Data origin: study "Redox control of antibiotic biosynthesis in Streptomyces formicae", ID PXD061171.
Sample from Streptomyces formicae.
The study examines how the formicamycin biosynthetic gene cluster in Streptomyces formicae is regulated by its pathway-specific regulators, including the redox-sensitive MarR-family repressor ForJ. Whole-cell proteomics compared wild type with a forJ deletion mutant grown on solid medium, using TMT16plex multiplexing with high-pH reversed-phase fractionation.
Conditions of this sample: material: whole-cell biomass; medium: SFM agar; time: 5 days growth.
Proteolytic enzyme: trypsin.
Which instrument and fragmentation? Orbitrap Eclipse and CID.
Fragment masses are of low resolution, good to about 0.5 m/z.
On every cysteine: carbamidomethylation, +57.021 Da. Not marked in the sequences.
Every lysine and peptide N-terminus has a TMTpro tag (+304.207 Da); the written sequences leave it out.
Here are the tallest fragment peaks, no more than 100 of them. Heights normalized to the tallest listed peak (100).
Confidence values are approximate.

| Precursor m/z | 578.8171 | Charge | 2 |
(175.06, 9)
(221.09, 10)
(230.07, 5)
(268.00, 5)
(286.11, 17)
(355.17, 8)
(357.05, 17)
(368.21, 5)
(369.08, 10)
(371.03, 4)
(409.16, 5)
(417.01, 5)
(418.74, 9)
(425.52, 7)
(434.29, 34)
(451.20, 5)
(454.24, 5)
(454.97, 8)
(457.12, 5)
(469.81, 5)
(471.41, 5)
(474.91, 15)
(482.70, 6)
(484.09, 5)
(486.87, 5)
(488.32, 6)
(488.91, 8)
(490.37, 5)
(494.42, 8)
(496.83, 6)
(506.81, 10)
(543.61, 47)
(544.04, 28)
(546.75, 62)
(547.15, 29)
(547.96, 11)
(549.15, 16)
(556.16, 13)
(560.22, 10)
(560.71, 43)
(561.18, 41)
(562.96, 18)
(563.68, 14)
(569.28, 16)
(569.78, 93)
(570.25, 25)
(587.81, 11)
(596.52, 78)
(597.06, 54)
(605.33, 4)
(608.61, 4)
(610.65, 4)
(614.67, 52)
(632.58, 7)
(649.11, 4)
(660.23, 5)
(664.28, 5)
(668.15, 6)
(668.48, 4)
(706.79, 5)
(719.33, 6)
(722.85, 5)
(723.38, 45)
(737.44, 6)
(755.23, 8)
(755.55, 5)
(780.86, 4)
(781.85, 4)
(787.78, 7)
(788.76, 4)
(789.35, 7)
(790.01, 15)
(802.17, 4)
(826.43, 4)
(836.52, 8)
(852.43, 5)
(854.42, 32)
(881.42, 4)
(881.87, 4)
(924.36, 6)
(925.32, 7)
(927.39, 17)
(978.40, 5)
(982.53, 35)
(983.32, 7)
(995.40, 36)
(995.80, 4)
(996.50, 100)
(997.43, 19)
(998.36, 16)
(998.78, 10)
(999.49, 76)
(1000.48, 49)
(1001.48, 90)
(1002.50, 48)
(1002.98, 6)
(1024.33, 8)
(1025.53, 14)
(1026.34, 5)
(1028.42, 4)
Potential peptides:
1) EYASVQR (confidence 98%)
Elemental formula: C44[13C]7H82N12[15N]2O16; Precursor mass error: -1.1 ppm; Matched intensity: 18%; Bond coverage: 5 of 6; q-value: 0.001; Measured neutral mass: 1155.620 Da
Fragment annotation: 175.06 y1; 286.11 y2-NH3; 434.29 b1; 560.22 y5; 569.28 a2; 569.78 precursor-H2O 2+; 668.48 b3; 723.38 y6; 737.44 b4-H2O; 826.43 a5; 836.52 b5-H2O; 854.42 b5; 982.53 b6